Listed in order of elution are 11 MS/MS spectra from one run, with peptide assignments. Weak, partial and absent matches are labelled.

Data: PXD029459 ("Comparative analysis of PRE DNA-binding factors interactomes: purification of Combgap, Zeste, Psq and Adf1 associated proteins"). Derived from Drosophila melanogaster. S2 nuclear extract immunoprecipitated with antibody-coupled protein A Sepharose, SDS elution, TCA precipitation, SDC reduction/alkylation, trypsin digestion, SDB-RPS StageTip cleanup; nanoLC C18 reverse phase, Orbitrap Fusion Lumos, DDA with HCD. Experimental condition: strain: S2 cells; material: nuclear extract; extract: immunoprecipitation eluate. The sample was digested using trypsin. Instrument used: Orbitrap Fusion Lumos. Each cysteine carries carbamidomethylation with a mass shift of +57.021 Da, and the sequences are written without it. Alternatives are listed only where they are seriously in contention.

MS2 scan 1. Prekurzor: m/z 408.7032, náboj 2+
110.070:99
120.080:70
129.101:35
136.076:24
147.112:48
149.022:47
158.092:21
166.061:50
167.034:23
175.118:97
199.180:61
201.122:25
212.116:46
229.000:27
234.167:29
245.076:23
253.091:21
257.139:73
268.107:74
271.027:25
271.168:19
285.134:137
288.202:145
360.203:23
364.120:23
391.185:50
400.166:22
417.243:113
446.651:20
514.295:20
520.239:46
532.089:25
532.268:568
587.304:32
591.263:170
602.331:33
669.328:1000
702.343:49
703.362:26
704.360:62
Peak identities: none made
Top hit: not identified

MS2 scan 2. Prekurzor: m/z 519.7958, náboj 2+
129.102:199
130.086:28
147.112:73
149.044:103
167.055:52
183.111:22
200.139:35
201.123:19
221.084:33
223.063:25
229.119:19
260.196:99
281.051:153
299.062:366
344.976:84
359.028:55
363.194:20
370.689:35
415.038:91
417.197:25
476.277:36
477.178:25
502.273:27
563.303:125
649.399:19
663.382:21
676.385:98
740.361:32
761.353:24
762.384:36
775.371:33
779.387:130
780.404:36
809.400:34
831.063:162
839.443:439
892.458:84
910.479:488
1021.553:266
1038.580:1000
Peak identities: 147.112 -> y1, 260.196 -> y2, 476.277 -> y4, 563.303 -> y5, 676.385 -> y6, 839.443 -> y7, 910.479 -> y8, 200.139 -> b2, 779.387 -> b7, 129.102 -> y1-H2O, 130.086 -> y1-NH3, 183.111 -> b2-NH3, 1038.580 -> parent, 417.197 -> internal-ISSE
Top hit: KAYISSEIK 99%

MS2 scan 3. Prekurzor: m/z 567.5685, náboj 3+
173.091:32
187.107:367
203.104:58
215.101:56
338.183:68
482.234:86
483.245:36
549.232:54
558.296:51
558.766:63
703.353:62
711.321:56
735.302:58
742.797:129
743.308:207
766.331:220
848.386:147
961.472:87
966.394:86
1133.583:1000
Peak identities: 735.302 -> y7, 203.104 -> b2, 966.394 -> b9, 187.107 -> y2-NH3
Top hit: TTKSDGECSDSEAEGK 40%

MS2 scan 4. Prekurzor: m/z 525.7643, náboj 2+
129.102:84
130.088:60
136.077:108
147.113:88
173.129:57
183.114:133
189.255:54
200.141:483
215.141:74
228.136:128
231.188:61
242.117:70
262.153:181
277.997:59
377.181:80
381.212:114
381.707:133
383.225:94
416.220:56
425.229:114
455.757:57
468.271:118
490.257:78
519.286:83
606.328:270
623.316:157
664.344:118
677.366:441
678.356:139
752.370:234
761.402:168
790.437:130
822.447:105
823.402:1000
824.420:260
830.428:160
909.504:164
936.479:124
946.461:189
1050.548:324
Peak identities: 147.113 -> y1, 623.316 -> y5, 752.370 -> y6, 823.402 -> y7, 936.479 -> y8, 228.136 -> b2, 129.102 -> y1-H2O, 130.088 -> y1-NH3, 200.141 -> a2
Top hit: NLAESNFQK 90%

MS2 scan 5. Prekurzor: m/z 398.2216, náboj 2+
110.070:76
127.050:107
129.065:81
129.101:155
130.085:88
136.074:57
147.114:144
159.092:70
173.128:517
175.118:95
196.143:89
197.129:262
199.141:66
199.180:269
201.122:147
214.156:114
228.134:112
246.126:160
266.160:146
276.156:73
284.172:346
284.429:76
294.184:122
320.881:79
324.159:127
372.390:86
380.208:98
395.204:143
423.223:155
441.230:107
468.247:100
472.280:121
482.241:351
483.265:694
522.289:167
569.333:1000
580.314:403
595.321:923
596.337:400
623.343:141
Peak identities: 175.118 -> y1, 395.204 -> y3, 482.241 -> y4, 595.321 -> y5, 201.122 -> b2, 173.128 -> a2, 136.074 -> imm Y
Top hit: SLLSYGR 55%

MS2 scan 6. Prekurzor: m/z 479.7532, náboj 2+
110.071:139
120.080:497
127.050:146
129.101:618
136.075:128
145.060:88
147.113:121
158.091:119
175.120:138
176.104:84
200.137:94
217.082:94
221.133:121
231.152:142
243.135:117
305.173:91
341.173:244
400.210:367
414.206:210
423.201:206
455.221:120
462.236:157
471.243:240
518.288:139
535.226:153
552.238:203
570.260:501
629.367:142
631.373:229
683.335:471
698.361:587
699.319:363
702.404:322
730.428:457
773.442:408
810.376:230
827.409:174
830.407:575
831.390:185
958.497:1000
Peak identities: 570.260 -> y5, 683.335 -> y6, 830.407 -> y7, 698.361 -> b6, 827.409 -> b7, 414.206 -> b7++, 243.135 -> y2-H2O, 552.238 -> y5-H2O, 341.173 -> b6-NH3++, 810.376 -> b7-NH3, 471.243 -> parent-NH3++, 958.497 -> parent, 423.201 -> internal-LGHD, 110.071 -> imm H, 120.080 -> imm F
Top hit: KFLGHDEL 90%

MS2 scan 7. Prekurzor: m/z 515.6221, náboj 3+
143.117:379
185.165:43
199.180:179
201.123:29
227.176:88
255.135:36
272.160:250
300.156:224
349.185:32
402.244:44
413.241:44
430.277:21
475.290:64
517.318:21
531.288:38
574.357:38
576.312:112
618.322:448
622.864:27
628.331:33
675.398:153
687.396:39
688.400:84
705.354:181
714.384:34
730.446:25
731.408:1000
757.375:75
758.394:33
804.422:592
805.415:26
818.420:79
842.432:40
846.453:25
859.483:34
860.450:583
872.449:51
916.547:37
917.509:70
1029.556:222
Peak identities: 475.290 -> y4, 574.357 -> y5, 675.398 -> y6, 628.331 -> b5, 757.375 -> b6
Top hit: KLEEQEITVLQSK 75%

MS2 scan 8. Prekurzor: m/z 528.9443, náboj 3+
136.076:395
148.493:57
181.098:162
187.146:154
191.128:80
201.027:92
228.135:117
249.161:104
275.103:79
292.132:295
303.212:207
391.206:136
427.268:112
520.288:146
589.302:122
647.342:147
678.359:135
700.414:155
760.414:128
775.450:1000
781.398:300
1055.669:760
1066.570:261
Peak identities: 303.212 -> y2, 775.450 -> y6, 1066.570 -> y8, 647.342 -> y10++, 292.132 -> b2, 589.302 -> y9-NH3++, 275.103 -> b2-NH3, 228.135 -> internal-QV, 136.076 -> imm Y
Top hit: YQVQYQPLFDKR 90%

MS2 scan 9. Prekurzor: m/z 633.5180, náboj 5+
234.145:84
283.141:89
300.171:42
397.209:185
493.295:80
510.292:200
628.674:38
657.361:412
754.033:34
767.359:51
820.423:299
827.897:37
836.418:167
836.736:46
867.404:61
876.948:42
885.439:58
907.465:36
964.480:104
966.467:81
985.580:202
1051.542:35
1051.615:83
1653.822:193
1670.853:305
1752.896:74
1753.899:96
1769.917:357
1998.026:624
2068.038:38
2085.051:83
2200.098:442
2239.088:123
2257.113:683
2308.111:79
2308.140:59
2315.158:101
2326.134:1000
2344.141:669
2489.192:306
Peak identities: none made
Top hit: no confident match

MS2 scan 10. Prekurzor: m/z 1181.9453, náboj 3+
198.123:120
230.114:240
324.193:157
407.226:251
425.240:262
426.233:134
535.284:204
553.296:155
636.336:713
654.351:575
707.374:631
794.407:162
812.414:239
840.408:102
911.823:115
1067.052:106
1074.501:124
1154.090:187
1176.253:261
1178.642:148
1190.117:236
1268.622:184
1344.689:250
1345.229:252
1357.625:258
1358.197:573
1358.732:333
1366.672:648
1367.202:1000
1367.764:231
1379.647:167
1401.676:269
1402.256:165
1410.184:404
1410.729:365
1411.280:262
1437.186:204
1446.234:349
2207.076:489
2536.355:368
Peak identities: none made
Top hit: unknown

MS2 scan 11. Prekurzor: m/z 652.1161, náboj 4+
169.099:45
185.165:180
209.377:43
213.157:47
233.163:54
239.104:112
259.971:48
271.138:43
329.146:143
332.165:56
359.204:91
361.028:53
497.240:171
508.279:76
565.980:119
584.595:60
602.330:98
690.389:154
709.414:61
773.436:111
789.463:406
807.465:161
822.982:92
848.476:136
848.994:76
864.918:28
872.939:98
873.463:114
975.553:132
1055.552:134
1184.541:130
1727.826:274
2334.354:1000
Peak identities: none made
Top hit: unassigned